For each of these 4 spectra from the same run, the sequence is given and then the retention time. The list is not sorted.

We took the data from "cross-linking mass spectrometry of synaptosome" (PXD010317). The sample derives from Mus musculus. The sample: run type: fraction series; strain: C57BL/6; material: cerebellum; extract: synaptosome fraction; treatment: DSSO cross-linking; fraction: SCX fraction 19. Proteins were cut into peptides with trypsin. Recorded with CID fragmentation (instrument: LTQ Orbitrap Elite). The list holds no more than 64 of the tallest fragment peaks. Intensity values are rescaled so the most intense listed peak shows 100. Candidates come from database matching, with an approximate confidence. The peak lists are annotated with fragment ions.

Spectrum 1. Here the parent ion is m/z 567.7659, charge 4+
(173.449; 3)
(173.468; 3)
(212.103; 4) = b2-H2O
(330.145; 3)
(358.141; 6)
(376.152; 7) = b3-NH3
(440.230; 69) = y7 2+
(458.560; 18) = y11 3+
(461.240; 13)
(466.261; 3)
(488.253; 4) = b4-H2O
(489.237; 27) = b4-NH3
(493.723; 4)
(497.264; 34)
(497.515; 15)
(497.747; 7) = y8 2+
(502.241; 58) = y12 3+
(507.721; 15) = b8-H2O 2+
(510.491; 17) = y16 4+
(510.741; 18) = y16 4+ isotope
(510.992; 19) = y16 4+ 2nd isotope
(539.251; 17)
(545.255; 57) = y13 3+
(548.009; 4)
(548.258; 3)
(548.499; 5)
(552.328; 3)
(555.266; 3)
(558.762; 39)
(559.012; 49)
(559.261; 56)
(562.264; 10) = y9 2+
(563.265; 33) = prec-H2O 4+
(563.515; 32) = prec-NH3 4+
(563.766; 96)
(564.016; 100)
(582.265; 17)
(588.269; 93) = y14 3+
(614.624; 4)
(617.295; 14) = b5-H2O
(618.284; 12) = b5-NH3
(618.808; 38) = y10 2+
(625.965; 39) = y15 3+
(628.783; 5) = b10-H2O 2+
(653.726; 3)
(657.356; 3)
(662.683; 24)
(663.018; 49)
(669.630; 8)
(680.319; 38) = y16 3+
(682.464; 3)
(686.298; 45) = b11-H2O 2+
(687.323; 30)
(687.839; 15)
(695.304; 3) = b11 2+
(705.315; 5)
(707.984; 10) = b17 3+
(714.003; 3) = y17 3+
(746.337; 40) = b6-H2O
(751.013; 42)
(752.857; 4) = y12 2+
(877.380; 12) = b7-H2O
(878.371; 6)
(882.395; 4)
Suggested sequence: QTYLEEMHLEDATRFC[+57.0215]PK
Probability correct: 99%
Competing matches: -
Retention time: 106.7 min

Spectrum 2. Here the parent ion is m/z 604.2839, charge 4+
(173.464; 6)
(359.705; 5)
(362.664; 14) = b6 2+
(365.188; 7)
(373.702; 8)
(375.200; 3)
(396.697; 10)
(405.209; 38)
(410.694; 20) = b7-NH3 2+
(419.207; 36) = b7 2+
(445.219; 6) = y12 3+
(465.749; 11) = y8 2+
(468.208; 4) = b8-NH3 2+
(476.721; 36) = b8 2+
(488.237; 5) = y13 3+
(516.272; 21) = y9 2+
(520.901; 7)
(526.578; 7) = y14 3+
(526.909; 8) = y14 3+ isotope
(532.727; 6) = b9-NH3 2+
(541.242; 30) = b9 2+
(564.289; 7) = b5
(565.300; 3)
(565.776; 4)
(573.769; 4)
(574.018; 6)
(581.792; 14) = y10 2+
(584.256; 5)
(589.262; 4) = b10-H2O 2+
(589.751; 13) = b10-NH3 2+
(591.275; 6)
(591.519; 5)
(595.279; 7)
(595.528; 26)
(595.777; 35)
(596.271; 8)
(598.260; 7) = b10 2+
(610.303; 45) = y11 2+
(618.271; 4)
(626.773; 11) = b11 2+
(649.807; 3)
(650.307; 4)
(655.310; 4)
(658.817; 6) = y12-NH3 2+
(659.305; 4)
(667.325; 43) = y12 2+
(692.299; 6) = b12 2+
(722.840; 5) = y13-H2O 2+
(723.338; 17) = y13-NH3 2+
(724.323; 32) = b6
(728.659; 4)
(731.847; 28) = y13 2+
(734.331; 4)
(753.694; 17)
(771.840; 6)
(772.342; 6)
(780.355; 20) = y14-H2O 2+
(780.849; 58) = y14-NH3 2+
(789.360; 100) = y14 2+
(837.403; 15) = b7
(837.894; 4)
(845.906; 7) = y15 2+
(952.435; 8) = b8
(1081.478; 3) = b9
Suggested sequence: NVHVNC[+57.0215]LDENGMTPLMHAAYK
Probability correct: 99%
Competing matches: -
Retention time: 95.7 min

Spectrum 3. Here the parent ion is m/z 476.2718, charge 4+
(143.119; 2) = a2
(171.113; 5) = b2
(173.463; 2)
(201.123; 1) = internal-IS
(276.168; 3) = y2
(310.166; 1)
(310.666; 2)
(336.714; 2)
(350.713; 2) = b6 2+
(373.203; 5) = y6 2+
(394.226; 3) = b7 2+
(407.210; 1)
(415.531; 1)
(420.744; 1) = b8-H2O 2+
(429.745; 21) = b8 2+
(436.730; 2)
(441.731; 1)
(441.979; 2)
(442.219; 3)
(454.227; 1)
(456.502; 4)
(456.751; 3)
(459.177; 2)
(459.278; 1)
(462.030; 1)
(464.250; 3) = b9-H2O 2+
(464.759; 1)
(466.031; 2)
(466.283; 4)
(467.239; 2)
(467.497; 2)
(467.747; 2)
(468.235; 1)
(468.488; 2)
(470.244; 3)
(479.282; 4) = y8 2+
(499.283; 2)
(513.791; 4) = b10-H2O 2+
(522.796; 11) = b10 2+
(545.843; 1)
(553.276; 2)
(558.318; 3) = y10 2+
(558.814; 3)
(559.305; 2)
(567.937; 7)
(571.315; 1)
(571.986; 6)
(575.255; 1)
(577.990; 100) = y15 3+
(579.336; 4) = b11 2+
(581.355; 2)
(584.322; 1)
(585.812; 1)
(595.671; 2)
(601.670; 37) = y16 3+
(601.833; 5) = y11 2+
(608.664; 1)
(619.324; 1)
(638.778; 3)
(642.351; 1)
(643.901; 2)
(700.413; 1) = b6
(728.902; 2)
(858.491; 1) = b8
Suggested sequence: VAYRPISASVLSRPETR
Probability correct: 99%
Competing matches: -
Retention time: 76.0 min

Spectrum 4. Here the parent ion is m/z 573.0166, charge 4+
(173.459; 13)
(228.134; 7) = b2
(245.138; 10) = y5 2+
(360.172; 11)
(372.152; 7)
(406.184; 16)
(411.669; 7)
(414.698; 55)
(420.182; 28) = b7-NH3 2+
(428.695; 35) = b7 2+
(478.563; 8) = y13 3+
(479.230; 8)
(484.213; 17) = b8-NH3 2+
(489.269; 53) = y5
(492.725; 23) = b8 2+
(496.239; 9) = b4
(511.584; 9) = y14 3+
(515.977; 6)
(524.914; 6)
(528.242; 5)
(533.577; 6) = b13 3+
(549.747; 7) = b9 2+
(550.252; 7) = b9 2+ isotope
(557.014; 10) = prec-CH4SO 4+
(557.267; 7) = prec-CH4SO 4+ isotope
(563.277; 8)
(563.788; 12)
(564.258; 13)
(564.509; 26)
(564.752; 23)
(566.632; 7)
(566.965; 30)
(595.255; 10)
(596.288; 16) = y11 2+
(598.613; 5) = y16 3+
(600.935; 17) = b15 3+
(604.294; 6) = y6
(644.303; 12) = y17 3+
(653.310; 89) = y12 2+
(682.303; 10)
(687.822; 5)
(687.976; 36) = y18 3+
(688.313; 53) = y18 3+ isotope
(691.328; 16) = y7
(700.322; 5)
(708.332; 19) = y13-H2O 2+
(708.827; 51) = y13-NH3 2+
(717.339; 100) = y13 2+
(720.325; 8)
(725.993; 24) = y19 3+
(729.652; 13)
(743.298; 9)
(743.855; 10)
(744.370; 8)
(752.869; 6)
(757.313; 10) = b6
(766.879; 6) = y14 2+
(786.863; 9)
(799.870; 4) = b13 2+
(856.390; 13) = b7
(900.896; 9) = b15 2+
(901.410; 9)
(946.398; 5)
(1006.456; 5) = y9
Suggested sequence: LNMHM[+15.9949]NVQNGKWESDPSGTK
Probability correct: 85%
Competing matches: LNM[+15.9949]HMNVQNGKWESDPSGTK, 15%
Retention time: 58.9 min